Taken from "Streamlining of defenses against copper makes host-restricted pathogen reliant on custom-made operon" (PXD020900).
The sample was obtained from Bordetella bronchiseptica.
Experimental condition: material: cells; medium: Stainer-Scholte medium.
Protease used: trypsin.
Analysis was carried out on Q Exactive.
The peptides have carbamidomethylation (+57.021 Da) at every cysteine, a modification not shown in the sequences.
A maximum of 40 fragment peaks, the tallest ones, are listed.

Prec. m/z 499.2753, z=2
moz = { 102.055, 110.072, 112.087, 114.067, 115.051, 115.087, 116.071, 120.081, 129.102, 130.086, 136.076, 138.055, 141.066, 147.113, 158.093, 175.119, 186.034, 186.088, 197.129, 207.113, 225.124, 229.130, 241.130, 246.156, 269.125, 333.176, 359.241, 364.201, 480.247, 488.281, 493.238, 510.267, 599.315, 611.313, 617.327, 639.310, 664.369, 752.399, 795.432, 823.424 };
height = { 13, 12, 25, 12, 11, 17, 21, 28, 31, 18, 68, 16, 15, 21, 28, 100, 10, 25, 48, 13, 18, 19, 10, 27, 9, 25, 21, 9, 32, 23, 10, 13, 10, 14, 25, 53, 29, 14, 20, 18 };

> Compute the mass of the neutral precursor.
M = (m/z − 1.00728) × 2 = 996.536 Da.

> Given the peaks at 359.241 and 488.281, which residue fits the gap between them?
The gap amounts to 129.040; the matching residue is glutamate (E) at residue mass 129.043.

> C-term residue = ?
Arginine, written R.

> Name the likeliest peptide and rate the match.
(-17.03)-QLREEIAR 99%

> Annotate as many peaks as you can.
175.119 y1
639.310 b5
197.129 a2
158.093 y1-NH3
246.156 y2
112.087 imm(R-NH3)
617.327 y5
488.281 y4
359.241 y3
795.432 a7
229.130 y2-NH3
823.424 b7
225.124 b2
752.399 b6
611.313 a5
102.055 imm(E)
510.267 b4
207.113 b2-H2O
493.238 b4-NH3
599.315 y5-H2O
364.201 b3-NH3
Probably co-isolated: GGAM(+15.99)ALFGEK (2+, m/z 498.74): b2 115.051, y1 147.113, b3 186.088, y3 333.176, y4 480.247, y6 664.369